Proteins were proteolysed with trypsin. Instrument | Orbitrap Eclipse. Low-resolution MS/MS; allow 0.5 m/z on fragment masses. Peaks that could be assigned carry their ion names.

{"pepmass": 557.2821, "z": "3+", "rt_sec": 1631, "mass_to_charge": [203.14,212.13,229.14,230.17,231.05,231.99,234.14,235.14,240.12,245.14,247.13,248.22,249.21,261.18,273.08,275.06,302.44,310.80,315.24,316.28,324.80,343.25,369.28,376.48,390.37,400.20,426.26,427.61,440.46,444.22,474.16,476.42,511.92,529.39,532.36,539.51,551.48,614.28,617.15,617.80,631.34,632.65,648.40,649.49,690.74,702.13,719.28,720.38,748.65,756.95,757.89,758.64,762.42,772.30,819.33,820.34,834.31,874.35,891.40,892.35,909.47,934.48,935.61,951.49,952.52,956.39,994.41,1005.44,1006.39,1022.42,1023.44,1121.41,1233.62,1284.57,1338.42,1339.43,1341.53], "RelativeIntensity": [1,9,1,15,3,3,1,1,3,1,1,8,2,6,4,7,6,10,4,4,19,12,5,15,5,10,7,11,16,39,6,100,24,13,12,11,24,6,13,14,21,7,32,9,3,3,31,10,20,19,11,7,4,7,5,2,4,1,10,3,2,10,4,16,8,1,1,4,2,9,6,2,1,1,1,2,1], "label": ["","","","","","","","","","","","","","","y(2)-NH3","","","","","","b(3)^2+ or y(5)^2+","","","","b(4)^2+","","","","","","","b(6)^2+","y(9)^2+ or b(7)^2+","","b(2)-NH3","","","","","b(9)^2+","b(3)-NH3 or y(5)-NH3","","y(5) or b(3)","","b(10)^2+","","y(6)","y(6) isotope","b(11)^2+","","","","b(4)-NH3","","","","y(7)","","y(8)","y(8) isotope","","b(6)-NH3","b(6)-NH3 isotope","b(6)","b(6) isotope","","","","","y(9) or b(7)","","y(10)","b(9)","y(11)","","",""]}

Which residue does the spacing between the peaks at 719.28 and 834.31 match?
Spacing 115.03 -> aspartate (D), residue mass 115.03.

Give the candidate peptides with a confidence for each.
- [+229.1629]-RYVMGDAPNFDR [high]